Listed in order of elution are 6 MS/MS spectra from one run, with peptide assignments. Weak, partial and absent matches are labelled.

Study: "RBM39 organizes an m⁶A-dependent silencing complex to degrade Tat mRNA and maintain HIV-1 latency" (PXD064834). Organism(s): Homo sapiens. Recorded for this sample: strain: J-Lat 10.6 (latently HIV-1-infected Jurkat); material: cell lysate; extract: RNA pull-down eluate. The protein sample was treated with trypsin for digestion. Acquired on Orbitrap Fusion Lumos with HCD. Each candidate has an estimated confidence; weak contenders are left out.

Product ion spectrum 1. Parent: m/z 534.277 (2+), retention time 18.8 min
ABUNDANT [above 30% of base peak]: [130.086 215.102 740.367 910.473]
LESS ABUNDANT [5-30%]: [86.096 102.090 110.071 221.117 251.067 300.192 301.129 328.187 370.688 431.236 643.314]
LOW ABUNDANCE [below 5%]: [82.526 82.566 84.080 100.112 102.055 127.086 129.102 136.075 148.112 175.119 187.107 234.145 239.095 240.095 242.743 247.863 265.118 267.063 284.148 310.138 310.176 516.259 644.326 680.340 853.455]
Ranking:
* [Dimethyl]-EGIPPDQQR (prob. 90%)
Chemical formula: C45H74N14O16
Calculated mass: 1066.5407 Da
Peak labels: {"L/I immonium": 86.10, "E immonium": 102.06, "a1": 130.09, "y1": 175.12, "a2": 187.11, "b2": 215.10, "a3": 300.19, "PPD internal": 310.14, "b3-H2O": 310.18, "b3": 328.19, "y6²⁺": 370.69, "y3": 431.24, "y5": 643.31, "y6": 740.37, "y7": 853.46, "y8": 910.47}

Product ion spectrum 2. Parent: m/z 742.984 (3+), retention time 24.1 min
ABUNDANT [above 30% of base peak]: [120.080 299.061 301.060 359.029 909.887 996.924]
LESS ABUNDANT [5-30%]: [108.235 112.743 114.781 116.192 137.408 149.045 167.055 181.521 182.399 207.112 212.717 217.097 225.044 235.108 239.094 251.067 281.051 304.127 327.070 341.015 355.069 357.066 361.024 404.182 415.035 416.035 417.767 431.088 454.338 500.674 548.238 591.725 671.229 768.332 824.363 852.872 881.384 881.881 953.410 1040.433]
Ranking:
* FSSSGGGGGGGRFSSSSGYGGGS[Formyl]SR (prob. 20%)
* FSSSGGGGGGGRFSSSSGYGGGSS[Formyl]R (prob. 20%)
These differ only in where the modification sits.
Peak labels under the best match: {"F immonium": 120.08, "a2": 207.11, "b2-H2O": 217.10, "b2": 235.11, "b3-H2O": 304.13, "y6": 548.24, "y8": 768.33, "y18²⁺": 824.36, "y19²⁺": 852.87, "y20²⁺": 881.38, "y20²⁺ M+1": 881.88, "y21²⁺": 909.89, "y22²⁺": 953.41, "y23²⁺": 996.92, "y24²⁺": 1040.43}

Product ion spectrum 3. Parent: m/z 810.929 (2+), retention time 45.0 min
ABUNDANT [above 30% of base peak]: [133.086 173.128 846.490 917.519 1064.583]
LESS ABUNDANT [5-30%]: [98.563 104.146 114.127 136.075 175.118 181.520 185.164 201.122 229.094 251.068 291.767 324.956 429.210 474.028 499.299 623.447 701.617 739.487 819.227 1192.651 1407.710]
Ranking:
* SLNNQFASFID[Dehydrated]KVR (prob. 80%)
Peak labels: {"a2": 173.13, "y1": 175.12, "b2": 201.12, "NN internal": 229.09, "b4": 429.21, "y4": 499.30, "y7": 846.49, "y8": 917.52, "y9": 1064.58, "y10": 1192.65}

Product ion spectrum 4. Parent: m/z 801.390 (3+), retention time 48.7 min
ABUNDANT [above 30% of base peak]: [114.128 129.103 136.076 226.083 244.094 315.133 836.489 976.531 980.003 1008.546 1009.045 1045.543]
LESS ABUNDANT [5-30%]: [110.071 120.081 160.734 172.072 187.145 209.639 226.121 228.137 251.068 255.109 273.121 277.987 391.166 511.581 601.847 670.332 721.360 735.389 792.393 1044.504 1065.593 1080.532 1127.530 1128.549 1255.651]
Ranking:
* [Formyl]-TNAENEFVTIKKDVDGAYMTK (prob. 40%)
Peak labels: {"F immonium": 120.08, "y1-H2O": 129.10, "Y immonium": 136.08, "b2-H2O": 226.08, "b2": 244.09, "b3": 315.13, "NEF internal": 391.17, "y6": 670.33, "y13²⁺": 735.39, "y17²⁺": 980.00, "y18²⁺": 1044.50, "y10": 1127.53, "b20²⁺": 1128.55, "y11": 1255.65}

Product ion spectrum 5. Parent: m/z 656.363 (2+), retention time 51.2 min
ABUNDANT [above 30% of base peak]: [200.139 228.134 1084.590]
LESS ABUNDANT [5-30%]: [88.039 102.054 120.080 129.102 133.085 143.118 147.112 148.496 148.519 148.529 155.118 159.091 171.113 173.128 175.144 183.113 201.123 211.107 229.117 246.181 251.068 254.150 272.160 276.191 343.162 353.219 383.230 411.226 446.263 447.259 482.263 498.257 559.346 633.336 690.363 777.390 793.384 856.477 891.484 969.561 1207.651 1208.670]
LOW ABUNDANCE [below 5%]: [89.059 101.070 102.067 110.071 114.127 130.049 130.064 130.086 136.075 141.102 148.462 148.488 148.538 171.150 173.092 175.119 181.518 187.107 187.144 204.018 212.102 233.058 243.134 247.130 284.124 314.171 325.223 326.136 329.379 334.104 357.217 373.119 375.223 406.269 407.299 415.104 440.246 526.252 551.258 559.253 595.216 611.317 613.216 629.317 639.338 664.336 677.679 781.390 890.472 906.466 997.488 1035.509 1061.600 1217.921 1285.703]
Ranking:
* NLDLD[Dehydrated]SIIAEVK (prob. 75%)
* NLDLDS[Dehydrated]IIAEVK (prob. 10%)
These differ only in where the modification sits.
Peak labels under the best match: {"D immonium": 88.04, "E immonium": 102.05, "y1-H2O": 129.10, "y1-NH3": 130.09, "y1": 147.11, "a2": 200.14, "b2-NH3": 211.11, "b2": 228.13, "y2": 246.18, "IAE internal": 314.17, "b3-NH3": 326.14, "b3": 343.16, "y3-H2O": 357.22, "y3": 375.22, "LD[Dehydrated]SI internal": 411.23, "y4": 446.26, "y5": 559.35, "y8": 856.48, "y9": 969.56, "y10": 1084.59}

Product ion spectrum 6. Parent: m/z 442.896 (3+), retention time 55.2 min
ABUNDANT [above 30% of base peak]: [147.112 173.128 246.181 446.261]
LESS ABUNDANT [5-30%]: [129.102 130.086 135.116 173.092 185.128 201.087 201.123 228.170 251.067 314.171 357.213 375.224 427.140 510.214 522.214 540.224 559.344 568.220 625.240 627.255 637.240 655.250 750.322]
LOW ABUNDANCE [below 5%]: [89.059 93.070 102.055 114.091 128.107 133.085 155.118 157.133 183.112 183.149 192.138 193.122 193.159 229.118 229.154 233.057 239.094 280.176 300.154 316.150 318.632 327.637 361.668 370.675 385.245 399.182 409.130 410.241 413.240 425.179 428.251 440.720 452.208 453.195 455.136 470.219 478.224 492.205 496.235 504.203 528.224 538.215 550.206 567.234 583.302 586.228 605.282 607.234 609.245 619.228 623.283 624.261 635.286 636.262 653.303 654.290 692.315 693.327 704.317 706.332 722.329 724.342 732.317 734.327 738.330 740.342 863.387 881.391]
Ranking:
* SLDLDSIIAEVK, carrying an aluminium ion in place of three protons (+23.958 Da) at an undetermined site (prob. 90%)
Protein's organism: Homo sapiens
Peak labels: {"E immonium": 102.06, "y1-H2O": 129.10, "y1-NH3": 130.09, "y1": 147.11, "IA-CO internal": 157.13, "AE-CO internal": 173.09, "a2": 173.13, "b2-H2O": 183.11, "IA internal": 185.13, "AE internal": 201.09, "b2": 201.12, "y2-H2O": 228.17, "LD internal": 229.12, "y2-NH3": 229.15, "y2": 246.18, "y5²⁺": 280.18, "AEV internal": 300.15, "IAE internal": 314.17, "LDS internal": 316.15, "y3-H2O": 357.21, "y3": 375.22, "SIIA internal": 385.25, "IAEV internal": 413.24, "y4-H2O": 428.25, "y4": 446.26, "b4": 453.20, "D[Cation:Al]LDS internal": 455.14, "a5": 540.22, "b5-H2O": 550.21, "y5": 559.34, "b5": 568.22, "a6": 627.26, "b6-H2O": 637.24, "b6": 655.25, "b7-H2O": 750.32}